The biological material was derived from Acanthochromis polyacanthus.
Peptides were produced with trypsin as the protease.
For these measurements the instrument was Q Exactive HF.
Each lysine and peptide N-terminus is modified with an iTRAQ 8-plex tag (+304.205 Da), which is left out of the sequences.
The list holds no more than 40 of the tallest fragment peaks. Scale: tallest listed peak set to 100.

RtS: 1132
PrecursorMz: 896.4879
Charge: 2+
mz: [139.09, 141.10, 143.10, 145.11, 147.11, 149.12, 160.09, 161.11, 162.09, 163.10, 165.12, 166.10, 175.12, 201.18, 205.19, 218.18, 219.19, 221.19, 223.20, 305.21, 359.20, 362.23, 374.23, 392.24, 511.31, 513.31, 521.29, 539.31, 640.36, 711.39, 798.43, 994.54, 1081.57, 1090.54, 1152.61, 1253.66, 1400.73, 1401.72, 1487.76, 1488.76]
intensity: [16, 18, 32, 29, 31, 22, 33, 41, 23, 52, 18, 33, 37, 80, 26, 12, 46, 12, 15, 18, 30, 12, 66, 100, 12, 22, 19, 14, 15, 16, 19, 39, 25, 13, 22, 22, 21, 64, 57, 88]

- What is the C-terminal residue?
  R, arginine.

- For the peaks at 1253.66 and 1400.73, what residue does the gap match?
  The spacing of 147.07 matches phenylalanine (F), whose residue mass is 147.07.

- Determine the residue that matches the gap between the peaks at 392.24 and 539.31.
  Measured gap 147.07 versus residue mass 147.07: a match to phenylalanine (F).

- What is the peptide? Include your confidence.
  SFTASPAGQQPIAGR
P(correct): 0.99

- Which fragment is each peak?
  y1	175.12
tag ion	305.21
b1	392.24
a2	511.31
y5	513.31
b2	539.31
b3	640.36
b4	711.39
b5	798.43
y10	994.54
y11	1081.57
y12	1152.61
y13	1253.66
y14	1400.73

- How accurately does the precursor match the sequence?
  Computed m/z 896.4864, giving +1.7 ppm error.

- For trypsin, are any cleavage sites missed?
  None were missed.